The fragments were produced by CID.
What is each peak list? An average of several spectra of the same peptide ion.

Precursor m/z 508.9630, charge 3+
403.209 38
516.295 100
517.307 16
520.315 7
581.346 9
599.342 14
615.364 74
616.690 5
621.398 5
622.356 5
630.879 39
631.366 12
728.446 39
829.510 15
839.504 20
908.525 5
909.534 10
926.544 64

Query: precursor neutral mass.
M = (m/z − 1.00728) × 3 = 1523.867 Da.

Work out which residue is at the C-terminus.
R = arginine.

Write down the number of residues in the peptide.
It contains 14 residues.

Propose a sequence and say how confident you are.
GDVTILPTLVINNR
Certainty: 0.99

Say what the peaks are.
403.21 y_3, 516.30 y_4, 517.31 y_4+i, 520.32 y_9(2+), 581.35 b_6-H2O, 599.34 b_6, 615.36 y_5, 728.45 y_6, 829.51 y_7, 908.53 y_8-H2O, 909.53 y_8-NH3, 926.54 y_8

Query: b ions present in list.
b6.